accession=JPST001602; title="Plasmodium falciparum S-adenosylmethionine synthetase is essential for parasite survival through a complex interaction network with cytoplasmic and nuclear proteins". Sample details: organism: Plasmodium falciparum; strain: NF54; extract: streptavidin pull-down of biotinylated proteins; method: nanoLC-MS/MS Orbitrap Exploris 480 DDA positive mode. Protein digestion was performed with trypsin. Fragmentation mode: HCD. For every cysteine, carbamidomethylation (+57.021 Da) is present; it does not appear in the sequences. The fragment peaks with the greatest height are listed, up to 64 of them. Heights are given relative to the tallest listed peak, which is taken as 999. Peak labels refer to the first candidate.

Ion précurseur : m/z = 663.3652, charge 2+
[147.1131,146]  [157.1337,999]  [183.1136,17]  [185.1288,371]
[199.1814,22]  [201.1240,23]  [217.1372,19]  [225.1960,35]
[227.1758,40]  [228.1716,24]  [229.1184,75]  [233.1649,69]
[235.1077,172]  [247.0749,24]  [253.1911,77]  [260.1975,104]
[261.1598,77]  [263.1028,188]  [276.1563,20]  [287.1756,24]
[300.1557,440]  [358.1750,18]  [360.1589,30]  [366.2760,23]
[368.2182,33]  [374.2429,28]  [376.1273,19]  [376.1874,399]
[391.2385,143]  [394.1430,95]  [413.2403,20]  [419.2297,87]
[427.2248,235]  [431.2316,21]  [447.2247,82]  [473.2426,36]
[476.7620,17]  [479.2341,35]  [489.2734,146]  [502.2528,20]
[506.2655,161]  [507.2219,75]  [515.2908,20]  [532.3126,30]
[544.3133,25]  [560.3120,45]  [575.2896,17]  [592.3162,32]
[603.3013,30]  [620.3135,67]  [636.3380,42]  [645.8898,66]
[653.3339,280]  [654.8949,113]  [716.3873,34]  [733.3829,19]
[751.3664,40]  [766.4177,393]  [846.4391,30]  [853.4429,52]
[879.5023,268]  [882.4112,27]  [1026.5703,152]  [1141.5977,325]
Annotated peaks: {"y1 +K": 147.1131, "y2 +L": 260.1975, "y3 +M": 391.2385, "y4 +D": 506.2655, "y5 +F": 653.3339, "y6 +L": 766.4177, "y7 +L": 879.5023, "y8 +F": 1026.5703, "y9 +D": 1141.5977, "b2 +AL": 185.1288, "b3 +D": 300.1557, "b4 +F": 447.2247, "b5 +L": 560.3120, "a2": 157.1337, "a4": 419.2297, "a5": 532.3126, "internal-LL-CO": 199.1814, "internal-LD-CO": 201.1240, "internal-LL": 227.1758, "internal-LD": 229.1184, "internal-FL-CO": 233.1649, "internal-DF-CO": 235.1077, "internal-DM": 247.0749, "internal-FL": 261.1598, "internal-DF": 263.1028, "internal-DML": 360.1589, "internal-FLL": 374.2429, "internal-LDF": 376.1874, "internal-FDM": 394.1430, "internal-LDFL": 489.2734}
Top hit: ALDFLLFDMLK
Assignment confidence: 0.99
Calculated monoisotopic mass: 1324.7101 Da | Precursor error: +4.3 ppm | Bonds covered: 9 of 10 | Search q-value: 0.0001 | Order taken from the database: A1-L2